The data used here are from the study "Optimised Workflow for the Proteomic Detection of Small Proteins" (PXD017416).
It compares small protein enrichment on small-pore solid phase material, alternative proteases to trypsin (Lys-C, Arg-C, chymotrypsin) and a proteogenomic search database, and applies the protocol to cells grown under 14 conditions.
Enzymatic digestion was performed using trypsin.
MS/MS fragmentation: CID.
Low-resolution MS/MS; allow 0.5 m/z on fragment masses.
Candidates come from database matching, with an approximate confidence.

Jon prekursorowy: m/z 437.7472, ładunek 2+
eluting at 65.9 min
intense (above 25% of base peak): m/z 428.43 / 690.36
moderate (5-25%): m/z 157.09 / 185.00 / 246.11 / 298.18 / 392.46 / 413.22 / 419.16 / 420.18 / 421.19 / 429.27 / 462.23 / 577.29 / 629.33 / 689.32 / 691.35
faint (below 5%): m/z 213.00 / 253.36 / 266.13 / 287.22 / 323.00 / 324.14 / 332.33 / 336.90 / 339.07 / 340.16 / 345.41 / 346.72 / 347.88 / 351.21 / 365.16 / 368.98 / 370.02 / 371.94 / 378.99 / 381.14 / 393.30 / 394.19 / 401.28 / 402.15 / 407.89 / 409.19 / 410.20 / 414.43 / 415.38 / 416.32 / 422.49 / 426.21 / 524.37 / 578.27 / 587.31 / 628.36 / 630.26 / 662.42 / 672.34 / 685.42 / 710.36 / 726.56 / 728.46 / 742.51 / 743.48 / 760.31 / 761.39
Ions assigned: 157.09: a2, 185.00: b2, 246.11: y2, 298.18: b3, 413.22: b4, 428.43: prec-18^2, 462.23: y4, 577.29: y5, 578.27: y5 isotope, 629.33: b6, 630.26: b6 isotope, 672.34: y6-18, 690.36: y6, 691.35: y6 isotope, 710.36: b7-18, 728.46: b7
Proposed peptides:
#1 AILN(+0.98)TDVK [near certain]
Mods: deamidation on N4; Elemental formula: C38H67N9O14; Precursor mass error: -1.0 ppm; Backbone bonds with an ion: 5 of 7; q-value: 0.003; Measured neutral mass: 873.480 Da; Order taken from the database: A1-I2, T5-D6